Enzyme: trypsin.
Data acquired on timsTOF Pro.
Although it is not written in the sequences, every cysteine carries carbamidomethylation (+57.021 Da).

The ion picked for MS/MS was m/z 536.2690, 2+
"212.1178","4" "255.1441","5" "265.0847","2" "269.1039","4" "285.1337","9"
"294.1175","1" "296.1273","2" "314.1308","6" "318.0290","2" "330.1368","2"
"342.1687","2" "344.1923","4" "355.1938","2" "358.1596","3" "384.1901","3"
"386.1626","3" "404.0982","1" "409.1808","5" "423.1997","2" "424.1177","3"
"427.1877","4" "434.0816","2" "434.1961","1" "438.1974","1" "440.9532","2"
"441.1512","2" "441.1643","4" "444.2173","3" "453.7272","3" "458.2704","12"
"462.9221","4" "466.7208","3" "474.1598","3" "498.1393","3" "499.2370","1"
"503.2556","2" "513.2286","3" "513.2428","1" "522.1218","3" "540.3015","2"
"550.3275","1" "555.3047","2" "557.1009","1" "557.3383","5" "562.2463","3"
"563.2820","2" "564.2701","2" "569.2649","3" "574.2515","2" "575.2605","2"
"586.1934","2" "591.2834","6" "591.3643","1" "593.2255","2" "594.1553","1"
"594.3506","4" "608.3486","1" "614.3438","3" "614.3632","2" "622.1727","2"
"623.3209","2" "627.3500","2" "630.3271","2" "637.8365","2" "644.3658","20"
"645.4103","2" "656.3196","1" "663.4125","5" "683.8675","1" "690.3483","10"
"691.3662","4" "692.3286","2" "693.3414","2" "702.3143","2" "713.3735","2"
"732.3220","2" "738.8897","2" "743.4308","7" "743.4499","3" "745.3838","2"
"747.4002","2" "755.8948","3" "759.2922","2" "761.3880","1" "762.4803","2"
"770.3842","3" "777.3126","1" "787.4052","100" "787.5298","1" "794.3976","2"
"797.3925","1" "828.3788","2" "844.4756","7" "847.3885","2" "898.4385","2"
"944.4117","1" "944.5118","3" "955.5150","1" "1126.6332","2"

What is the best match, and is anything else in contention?
- FHPVFPDGR (probable)

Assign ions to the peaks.
y4: 444.2173
y5: 591.2834
y6: 690.3483
y7: 787.4052
b2: 285.1337
y3-NH3: 330.1368
y4-NH3: 427.1877
y5-NH3: 574.2515
y7-NH3: 770.3842
y8-H2O++: 453.7272
int PVF: 344.1923

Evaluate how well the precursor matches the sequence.
The calculated m/z is 536.2722, so the error is -5.9 ppm.

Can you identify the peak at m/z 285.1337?
m/z 285.1337 is due to b2, that is, the first 2 residues (FH), charge 1+.

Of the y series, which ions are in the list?
y4, y5, y6 and y7.

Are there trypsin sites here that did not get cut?
None were missed.